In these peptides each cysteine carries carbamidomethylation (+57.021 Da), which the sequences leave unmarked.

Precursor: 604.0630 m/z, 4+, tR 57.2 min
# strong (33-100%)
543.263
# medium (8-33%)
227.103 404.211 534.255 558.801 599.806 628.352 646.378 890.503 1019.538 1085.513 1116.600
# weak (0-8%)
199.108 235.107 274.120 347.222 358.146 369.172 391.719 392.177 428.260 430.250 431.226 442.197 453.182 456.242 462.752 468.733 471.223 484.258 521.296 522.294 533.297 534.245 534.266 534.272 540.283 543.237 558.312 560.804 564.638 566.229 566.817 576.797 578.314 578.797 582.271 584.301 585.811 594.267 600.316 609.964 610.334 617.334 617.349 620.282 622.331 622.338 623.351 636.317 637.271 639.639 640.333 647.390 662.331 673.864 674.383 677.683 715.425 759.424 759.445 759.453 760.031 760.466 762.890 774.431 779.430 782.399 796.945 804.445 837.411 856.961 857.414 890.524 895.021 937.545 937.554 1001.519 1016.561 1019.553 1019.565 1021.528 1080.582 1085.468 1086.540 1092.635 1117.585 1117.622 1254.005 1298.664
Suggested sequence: RLGGHTGGAYDIVPEMLIADSLK
Estimated confidence: 0.99
Molecular formula: C106H173N29O33S
Calculated monoisotopic mass: 2412.2471 Da
Precursor mass error: -10.0 ppm
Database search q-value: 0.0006
Taxon: Candidatus Lokiarchaeum
Labelled peaks:
* 533.30 = y5
* 646.38 = y6
* 759.45 = y7
* 890.50 = y8
* 1019.54 = y9
* 1116.60 = y10
* 558.80 = y10++
* 521.30 = b5
* 622.34 = b6
* 404.21 = b9++
* 1085.51 = b11
* 543.26 = b11++
* 599.81 = b12++
* 1001.52 = y9-H2O
* 662.33 = b7-NH3
* 534.26 = b11-H2O++
* 640.33 = b13-H2O++
* 199.11 = PE-CO internal
* 227.10 = PE internal
* 235.11 = AY internal
* 358.15 = PEM internal

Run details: The origin of the sample is Candidatus Lokiarchaeum ossiferum. The sample: material: formaldehyde-crosslinked cell lysate; treatment: anti-Lokiactin antibody pull-down; extract: immunoprecipitation, on-bead digest. The proteins underwent trypsin digestion. These spectra were measured on timsTOF HT.